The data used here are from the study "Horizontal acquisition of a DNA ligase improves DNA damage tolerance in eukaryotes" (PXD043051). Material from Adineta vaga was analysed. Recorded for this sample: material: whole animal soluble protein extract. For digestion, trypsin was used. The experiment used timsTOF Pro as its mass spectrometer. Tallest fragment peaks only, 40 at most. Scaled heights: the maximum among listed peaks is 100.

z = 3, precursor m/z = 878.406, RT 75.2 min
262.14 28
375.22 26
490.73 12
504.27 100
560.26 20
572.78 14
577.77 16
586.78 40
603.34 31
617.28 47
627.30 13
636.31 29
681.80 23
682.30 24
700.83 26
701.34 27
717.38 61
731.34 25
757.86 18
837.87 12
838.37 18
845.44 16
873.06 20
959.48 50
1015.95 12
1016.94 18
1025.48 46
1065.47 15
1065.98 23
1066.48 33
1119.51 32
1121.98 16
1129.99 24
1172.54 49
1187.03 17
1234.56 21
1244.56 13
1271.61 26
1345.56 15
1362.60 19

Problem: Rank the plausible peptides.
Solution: KPATAM(+15.99)FDFFVENC(+57.02)NQNVEIDK [0.99]

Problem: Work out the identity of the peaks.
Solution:
y(2)+ 262.14
y(3)+ 375.22
y(4)+ 504.27
y(5)+ 603.34
y(6)+ 717.38
y(7)+ 845.44
y(8)+ 959.48
y(9)+ 1119.51
y(9)++ 560.26
y(10)++ 617.28
y(11)+ 1362.60
y(11)++ 681.80
y(12)++ 731.34
b(9)+ 1025.48
b(10)+ 1172.54
b(10)++ 586.78
b(11)+ 1271.61
b(11)++ 636.31
b(12)++ 700.83
b(13)++ 757.86
b(14)++ 837.87
b(17)++ 1015.95
b(18)++ 1065.47
b(19)++ 1129.99
y(11)-NH3+ 1345.56
y(21)-NH3++ 1244.56
b(10)-H2O++ 577.77
b(11)-H2O++ 627.30
y(11)++ M+1 682.30
b(12)++ M+1 701.34
b(14)++ M+1 838.37
b(18)++ M+1 1065.98
b(18)++ M+2 1066.48

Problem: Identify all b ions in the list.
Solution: b9, b10, b11, b12, b13, b14, b17, b18 and b19.